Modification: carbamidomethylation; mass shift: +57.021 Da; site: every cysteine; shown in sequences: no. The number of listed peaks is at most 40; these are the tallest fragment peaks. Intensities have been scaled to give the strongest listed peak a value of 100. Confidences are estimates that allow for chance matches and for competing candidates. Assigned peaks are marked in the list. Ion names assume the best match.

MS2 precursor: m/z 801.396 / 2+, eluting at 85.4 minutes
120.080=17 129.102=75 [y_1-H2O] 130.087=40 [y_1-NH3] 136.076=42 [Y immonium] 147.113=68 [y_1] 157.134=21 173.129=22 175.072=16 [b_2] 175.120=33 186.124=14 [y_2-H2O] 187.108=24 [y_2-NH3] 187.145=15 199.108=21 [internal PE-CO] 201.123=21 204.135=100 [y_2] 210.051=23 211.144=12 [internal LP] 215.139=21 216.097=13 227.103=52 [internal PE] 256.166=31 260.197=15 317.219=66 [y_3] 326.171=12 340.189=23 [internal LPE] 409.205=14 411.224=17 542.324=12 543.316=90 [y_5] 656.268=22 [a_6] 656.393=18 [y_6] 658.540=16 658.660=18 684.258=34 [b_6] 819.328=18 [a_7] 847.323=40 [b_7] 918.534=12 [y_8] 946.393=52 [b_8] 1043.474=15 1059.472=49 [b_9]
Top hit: SSEDQHYVLPEIGK, probability 0.99
Calculated monoisotopic mass: 1600.7733 Da; Backbone bonds with an ion: 8 of 13; Protein match: Nucleolar protein 6 (nol-6, Q95XY4); Position in protein: 610-623; Protein's organism: Caenorhabditis elegans; Neutral mass: 1600.777 Da; Order not shown by the fragments: E3-H6, P10-E11

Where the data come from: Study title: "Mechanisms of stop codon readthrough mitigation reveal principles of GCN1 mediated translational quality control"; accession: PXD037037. The study covers Caenorhabditis elegans and Homo sapiens. Digest: trypsin. Recorded with HCD fragmentation (instrument: Q Exactive HF).